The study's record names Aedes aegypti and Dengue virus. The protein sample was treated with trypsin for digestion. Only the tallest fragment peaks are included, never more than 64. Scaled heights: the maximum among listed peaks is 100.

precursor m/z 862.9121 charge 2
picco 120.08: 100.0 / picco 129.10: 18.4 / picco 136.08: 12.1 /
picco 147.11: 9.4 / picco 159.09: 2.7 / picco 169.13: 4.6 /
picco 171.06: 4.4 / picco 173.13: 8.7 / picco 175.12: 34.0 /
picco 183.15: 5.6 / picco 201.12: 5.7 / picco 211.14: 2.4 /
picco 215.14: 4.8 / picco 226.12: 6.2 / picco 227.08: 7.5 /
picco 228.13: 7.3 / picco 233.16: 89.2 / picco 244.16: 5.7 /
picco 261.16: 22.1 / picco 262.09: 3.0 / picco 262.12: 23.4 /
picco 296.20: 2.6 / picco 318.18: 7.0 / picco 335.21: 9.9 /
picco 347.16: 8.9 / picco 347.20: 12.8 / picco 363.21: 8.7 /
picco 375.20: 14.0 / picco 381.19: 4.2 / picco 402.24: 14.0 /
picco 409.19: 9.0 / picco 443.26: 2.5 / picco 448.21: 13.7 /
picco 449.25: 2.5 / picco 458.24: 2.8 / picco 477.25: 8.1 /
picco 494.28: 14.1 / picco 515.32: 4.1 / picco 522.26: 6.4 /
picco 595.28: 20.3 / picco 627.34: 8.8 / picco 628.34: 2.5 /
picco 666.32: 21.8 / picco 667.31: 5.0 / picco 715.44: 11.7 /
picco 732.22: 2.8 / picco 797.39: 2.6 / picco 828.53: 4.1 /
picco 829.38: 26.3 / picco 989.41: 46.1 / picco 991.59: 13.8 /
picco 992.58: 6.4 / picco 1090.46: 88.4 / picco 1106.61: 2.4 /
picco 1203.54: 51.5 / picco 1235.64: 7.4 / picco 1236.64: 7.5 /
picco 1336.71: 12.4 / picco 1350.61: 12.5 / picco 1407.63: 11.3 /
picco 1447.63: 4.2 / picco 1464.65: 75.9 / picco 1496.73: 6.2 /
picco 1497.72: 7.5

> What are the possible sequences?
{"FIGGFLTC[Carbamidomethyl]YAFTGDR": 0.99}

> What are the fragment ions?
120.08 imm. F | 136.08 imm. Y | 175.12 y1 | 215.14 LT internal | 228.13 IGG internal | 233.16 a2 | 261.16 b2 | 262.09 TC[Carbamidomethyl] internal | 262.12 GGF internal | 318.18 b3 | 347.16 y3 | 347.20 a4 | 375.20 b4 | 448.21 y4 | 494.28 a5 | 522.26 b5 | 595.28 y5 | 666.32 y6 | 829.38 y7 | 989.41 y8 | 1090.46 y9 | 1203.54 y10 | 1350.61 y11 | 1407.63 y12 | 1447.63 y13-NH3 | 1464.65 y13